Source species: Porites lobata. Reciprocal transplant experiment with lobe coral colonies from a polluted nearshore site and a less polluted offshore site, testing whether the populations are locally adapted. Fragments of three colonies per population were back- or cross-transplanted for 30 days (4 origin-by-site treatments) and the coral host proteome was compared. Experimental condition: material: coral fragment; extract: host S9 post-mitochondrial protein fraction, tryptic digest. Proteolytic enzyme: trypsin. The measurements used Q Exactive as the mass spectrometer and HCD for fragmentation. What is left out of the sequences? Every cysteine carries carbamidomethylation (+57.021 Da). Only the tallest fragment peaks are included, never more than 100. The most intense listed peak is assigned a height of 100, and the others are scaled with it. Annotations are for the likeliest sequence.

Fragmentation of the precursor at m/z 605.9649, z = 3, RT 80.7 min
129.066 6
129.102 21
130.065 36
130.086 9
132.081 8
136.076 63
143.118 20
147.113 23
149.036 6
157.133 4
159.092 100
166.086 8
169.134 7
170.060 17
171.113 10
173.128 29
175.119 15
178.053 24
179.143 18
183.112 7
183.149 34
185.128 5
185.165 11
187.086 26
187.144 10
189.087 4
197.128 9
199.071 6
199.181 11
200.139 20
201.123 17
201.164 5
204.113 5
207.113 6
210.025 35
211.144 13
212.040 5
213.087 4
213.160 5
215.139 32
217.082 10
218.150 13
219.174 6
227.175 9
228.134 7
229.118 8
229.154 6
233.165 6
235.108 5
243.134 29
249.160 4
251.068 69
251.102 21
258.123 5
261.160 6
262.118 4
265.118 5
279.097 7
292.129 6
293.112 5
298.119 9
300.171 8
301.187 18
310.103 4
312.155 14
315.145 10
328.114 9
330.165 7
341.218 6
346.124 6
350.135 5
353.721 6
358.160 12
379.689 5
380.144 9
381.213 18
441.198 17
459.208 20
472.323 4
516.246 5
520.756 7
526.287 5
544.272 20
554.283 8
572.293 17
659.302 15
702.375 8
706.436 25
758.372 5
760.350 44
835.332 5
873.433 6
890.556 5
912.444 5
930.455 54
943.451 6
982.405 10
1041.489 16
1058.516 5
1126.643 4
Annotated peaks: 147.113 [y1], 218.150 [y2], 381.213 [y3], 544.272 [y4], 659.302 [y5], 760.350 [y6], 873.433 [y7], 930.455 [y8], 1058.516 [y9], 243.134 [b2], 358.160 [b3], 459.208 [b4], 572.293 [b5], 758.372 [b6], 943.451 [b8], 129.102 [y1-H2O], 130.086 [y1-NH3], 200.139 [y2-H2O], 201.123 [y2-NH3], 912.444 [y8-H2O], 1041.489 [y9-NH3], 520.756 [y9-H2O 2+], 441.198 [b4-H2O], 554.283 [b5-H2O], 215.139 [a2], 330.165 [a3], 143.118 [internal GL-CO], 171.113 [internal GL], 189.087 [internal DT-CO], 199.071 [internal DT-H2O], 207.113 [internal YA-CO], 217.082 [internal DT], 235.108 [internal YA], 251.102 [internal DY-CO], 279.097 [internal DY], 300.171 [internal LW], 315.145 [internal WQ], 328.114 [internal EDT-H2O], 346.124 [internal EDT], 380.144 [internal TDY], 516.246 [internal DTLW], 136.076 [imm. Y], 159.092 [imm. W]
Sequence: LEDTLWQGLTDYYAK
Estimated probability: 99%
Chemical formula: C84H122N18O27 | Monoisotopic mass: 1814.8727 Da | Precursor mass error: +0.1 ppm | Matched intensity: 54% | Cleavages seen: 13 of 14 | Protein's organism: Porites lobata | Residues whose order the peaks leave open: L1-E2